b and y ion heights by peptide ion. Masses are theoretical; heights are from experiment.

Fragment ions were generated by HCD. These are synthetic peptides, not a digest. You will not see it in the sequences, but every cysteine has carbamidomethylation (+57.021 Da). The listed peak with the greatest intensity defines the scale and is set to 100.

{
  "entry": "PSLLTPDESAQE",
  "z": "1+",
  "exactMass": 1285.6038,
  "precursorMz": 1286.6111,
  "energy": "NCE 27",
  "x": [185.092,276.119,298.176,411.260,512.308,563.231,724.388,775.310,853.430,876.358,940.462,989.442,1011.499,1102.526,1139.558],
  "y": [1,2,5,6,17,2,9,100,10,28,7,4,10,3,16],
  "assignment": ["b_2","y_2","b_3","b_4","b_5","y_5","b_7","y_7","b_8","y_8","b_9","y_9","b_10","y_10","b_11"]
}

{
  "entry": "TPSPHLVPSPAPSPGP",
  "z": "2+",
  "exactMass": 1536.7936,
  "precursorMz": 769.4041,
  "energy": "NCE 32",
  "x": [116.071,173.092,199.108,270.145,286.140,357.177,383.193,454.230,458.748,507.274,520.251,525.267,542.793,591.319,622.320,633.336,634.835,683.362,709.352,711.872,732.404,806.404,829.457,905.473,916.489,1013.541,1084.579,1181.631,1252.668,1268.663,1422.738],
  "y": [11,17,1,100,1,5,1,15,1,1,3,1,2,1,4,11,1,1,1,1,32,5,1,1,5,1,19,1,1,11,1],
  "assignment": ["y_1","y_2","b_2","y_3","b_3","y_4","b_4","y_5","b_9(2+)","b_10(2+)","b_5","y_6","b_11(2+)","b_12(2+)","y_7","b_6","b_13(2+)","b_14(2+)","y_8","b_15(2+)","b_7","y_9","b_8","y_10","b_9","b_10","b_11","b_12","y_13","b_13","b_15"]
}

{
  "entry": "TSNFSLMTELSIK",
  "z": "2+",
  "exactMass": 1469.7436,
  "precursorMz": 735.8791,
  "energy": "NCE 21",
  "x": [147.113,189.087,260.197,303.130,347.229,450.198,460.313,537.230,584.818,589.356,641.839,650.314,685.355,690.403,781.355,821.444,882.403,934.528,1011.445,1021.560,1124.529,1168.628,1211.561,1282.671,1324.645],
  "y": [10,16,8,24,24,38,11,13,3,12,38,13,7,40,8,68,2,51,4,100,7,35,3,23,2],
  "assignment": ["y_1","b_2","y_2","b_3","y_3","b_4","y_4","b_5","y_10(2+)","y_5","y_11(2+)","b_6","y_12(2+)","y_6","b_7","y_7","b_8","y_8","b_9","y_9","b_10","y_10","b_11","y_11","b_12"]
}